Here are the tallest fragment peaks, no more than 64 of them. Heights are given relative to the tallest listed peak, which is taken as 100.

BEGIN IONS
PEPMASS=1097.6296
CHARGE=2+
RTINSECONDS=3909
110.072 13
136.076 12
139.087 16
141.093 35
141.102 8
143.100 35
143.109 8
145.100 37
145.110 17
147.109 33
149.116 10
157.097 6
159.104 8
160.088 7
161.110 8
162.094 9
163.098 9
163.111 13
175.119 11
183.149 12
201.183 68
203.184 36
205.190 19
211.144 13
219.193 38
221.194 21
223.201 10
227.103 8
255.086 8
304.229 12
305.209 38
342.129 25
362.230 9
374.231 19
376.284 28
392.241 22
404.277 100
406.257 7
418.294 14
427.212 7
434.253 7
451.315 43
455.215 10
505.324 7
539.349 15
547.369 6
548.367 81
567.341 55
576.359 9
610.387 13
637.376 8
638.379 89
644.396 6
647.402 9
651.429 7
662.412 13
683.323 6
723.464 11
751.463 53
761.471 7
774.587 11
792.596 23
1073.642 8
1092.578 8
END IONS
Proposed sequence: (itraq8)-VYALPEDLVEVNPK(itraq8)
Posterior probability: 99%
Elemental formula: C87[13C]14H164N22[15N]2O29
Calculated monoisotopic mass: 2193.2506 Da
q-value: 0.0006
Protein's organism: Homo sapiens
Observed mass: 2193.245 Da
Order not fixed by the main ion series: P5-D7, L8-E10
Labelled peaks:
404.277,b1
638.379,b3
548.367,y2
567.341,b2
751.463,b4
451.315,y1
305.209,intact tag
376.284,a1
342.129,internal PED
539.349,a2
662.412,y3
610.387,a3
136.076,Imm-Y
723.464,a4
1092.578,b7
761.471,y4
683.323,internal PEDLVE
644.396,y3-H2O

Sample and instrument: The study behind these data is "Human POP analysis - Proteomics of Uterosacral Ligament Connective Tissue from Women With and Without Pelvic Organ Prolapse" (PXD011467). The specimen is from Homo sapiens. Tissue ground in liquid nitrogen, extracted in SDS/DTT/Tris buffer at 95 °C with sonication, tryptic digestion, iTRAQ labelling, LC-MS/MS on a Q Exactive. Sample conditions: material: uterosacral ligament connective tissue. Proteins were subjected to digestion with trypsin. Measurements were performed with Q Exactive as the instrument.